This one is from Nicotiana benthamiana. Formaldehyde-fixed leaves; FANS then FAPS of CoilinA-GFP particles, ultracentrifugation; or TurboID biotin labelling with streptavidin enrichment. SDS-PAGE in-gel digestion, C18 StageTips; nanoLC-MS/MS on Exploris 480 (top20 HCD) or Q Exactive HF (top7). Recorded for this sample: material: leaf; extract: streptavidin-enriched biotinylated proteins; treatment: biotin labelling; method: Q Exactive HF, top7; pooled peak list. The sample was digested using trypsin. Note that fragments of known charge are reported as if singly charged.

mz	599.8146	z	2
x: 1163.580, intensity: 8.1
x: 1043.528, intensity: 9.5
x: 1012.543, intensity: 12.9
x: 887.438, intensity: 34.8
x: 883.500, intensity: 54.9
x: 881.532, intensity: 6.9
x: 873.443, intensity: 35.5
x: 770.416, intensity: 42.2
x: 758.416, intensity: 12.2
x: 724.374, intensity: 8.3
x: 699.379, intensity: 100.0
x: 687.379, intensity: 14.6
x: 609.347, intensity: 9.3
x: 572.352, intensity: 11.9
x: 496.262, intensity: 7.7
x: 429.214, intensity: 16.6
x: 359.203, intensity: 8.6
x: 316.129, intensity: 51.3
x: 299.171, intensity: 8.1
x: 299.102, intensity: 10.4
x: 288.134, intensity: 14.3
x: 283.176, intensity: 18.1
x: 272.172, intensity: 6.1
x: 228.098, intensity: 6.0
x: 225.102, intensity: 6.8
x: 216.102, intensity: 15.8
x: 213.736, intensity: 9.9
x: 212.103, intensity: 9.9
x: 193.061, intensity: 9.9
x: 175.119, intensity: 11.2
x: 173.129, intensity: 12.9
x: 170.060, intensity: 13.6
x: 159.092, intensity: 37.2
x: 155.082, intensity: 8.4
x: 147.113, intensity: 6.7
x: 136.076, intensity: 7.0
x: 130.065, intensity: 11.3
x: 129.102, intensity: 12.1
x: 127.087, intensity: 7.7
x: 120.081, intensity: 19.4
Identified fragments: y_1 +R (175.119), y_2 +P (272.172), y_3 +S (359.203), y_6 +PK[Formyl]S (699.379), y_7 +A (770.416), y_8 +L (883.500), y_9 +E (1012.543), b_2 +WE (316.129), b_3 +L (429.214), a_2 (288.134), immonium W (159.092)
Top candidate: WELAPK[Formyl]SSPR (prob. 85%)
Mods: formylation on K6
Calculated monoisotopic mass: 1197.6142 Da
Precursor error: +0.4 ppm
Share of listed intensity explained: 50%
Neutral mass: 1197.615 Da